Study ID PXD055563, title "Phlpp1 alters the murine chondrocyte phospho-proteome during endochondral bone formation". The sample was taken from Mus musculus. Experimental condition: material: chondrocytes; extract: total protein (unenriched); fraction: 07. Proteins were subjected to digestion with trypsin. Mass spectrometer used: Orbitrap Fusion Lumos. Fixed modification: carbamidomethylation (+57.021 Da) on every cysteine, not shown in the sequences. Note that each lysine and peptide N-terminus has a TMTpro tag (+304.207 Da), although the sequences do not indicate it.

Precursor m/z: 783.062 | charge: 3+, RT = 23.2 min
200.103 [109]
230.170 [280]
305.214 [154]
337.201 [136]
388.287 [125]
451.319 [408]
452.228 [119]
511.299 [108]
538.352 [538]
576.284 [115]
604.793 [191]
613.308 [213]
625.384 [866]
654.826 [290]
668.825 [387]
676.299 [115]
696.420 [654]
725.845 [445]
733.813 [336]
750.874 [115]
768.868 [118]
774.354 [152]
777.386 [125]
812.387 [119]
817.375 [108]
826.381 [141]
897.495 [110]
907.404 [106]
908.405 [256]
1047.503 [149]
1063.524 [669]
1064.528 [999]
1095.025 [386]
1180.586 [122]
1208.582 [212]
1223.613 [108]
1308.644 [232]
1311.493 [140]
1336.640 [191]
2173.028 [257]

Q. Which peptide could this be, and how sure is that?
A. REGSAGSDSGQNNSASSK
Estimated confidence: 99%

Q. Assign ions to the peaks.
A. 1064.528 is b8, 625.384 is y3, 696.420 is y4, 538.352 is y2, 725.845 is b12²⁺, 451.319 is y1, 668.825 is b11²⁺, 1308.644 is a11, 1208.582 is b10, 1336.640 is b11, 604.793 is b10²⁺, 305.214 is tag ion, 774.354 is b13-NH3²⁺, 1047.503 is b8-NH3, 826.381 is b14²⁺, 777.386 is parent-NH3³⁺, 1180.586 is a10, 576.284 is b9²⁺, 897.495 is y6, 817.375 is b14-H2O²⁺

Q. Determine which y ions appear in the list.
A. y1, y2, y3, y4 and y6.